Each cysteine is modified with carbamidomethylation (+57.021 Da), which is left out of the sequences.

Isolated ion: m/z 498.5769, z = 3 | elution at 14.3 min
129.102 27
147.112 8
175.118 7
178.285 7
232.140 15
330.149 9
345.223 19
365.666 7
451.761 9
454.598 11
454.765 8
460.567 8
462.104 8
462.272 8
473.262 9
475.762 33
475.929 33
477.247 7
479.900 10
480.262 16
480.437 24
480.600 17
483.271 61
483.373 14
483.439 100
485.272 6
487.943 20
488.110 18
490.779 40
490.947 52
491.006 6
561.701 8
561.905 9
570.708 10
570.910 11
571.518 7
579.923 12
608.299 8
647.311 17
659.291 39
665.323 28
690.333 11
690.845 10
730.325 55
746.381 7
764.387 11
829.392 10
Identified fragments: y1 +K 147.112; y5 659.291; y5(2+) 330.149; y6 +A 730.325; y6(2+) 365.666; y7 +V 829.392; b3 +K[+114.0429]AY 477.247; b5 +ST 665.323; b6 +V 764.387; y1-H2O 129.102; b5-H2O 647.311; b6-H2O 746.381
Interpretation: K[+114.0429]AYSTVATNCHK, 90%
Chemical formula: C62H100N20O21S
Backbone bonds with an ion: 5 of 11
Source protein: Titin (Ttn, A2ASS6)
Protein positions: 23785-23796
Taxon: Mus musculus
Measured neutral mass: 1492.709 Da

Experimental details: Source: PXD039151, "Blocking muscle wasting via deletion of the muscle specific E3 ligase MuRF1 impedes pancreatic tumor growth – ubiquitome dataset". Species sampled: Mus musculus. The study asks whether the muscle-specific E3 ubiquitin ligase MuRF1 is required for muscle wasting caused by pancreatic cancer. Wild-type and MuRF1 knockout mice received orthotopic KPC pancreatic tumor cells or saline (sham), and tibialis anterior muscles were collected over tumor progression. This dataset covers the ubiquitinome, measured on pooled muscle samples per group. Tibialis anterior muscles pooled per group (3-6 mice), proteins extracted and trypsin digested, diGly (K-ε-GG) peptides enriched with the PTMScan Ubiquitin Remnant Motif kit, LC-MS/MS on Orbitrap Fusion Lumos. Sample conditions: material: tibialis anterior muscle (pooled); extract: diGly (K-ε-GG) ubiquitin remnant peptide enrichment. The proteins had been digested by trypsin. The mass spectrometer used was Orbitrap Fusion Lumos, with HCD as the fragmentation method.